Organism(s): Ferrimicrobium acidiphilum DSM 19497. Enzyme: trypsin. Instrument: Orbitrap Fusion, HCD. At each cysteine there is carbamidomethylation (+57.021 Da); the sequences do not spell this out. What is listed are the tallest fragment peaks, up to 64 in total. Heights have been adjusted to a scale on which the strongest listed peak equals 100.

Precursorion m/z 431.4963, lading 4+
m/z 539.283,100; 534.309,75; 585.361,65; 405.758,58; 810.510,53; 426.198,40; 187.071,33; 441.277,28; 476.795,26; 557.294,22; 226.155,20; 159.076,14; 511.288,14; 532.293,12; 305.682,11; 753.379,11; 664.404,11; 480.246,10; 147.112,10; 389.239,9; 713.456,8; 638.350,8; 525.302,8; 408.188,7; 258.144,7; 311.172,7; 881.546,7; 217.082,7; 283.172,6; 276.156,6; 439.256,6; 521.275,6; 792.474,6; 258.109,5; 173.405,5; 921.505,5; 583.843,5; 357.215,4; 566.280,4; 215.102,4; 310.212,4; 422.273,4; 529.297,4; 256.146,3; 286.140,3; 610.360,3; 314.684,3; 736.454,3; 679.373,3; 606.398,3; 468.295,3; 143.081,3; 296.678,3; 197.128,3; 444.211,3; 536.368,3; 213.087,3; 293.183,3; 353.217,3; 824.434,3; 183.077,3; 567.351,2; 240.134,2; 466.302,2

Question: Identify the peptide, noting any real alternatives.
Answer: EAKDLVDAAPKPVLEK
Assignment confidence: high, 99%

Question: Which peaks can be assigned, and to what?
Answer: int(AA) 143.081 | y1 147.112 | int(DA-CO) 159.076 | b2-H2O 183.077 | int(DA) 187.071 | int(PV) 197.128 | int(VD) 215.102 | int(PK) 226.155 | int(AAP) 240.134 | int(DAA) 258.109 | y2-H2O 258.144 | y2 276.156 | int(VDA) 286.140 | y5²⁺ 293.183 | int(PVL) 310.212 | b3-H2O 311.172 | int(KDL) 357.215 | y3 389.239 | y7²⁺ 405.758 | int(PKPV) 422.273 | b4-H2O 426.198 | int(PVLE) 439.256 | y8²⁺ 441.277 | b4 444.211 | y9²⁺ 476.795 | y10-H2O²⁺ 525.302 | a5 529.297 | y10²⁺ 534.309 | b5-H2O 539.283 | b5 557.294 | y5-H2O 567.351 | y11²⁺ 583.843 | y5 585.361 | b6-H2O 638.350 | int(PKPVLE) 664.404 | y6 713.456 | b7-H2O 753.379 | y7 810.510 | y8 881.546

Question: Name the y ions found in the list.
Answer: y1, y2, y3, y5, y6, y7, y8, y9, y10 and y11.

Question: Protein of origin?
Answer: Large ribosomal subunit protein bL12 (rplL, A0A0D8FXJ3), residues 92 to 107.

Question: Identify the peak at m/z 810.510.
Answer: It is y7 at m/z 810.510: the last 7 residues (PKPVLEK), charge 1+.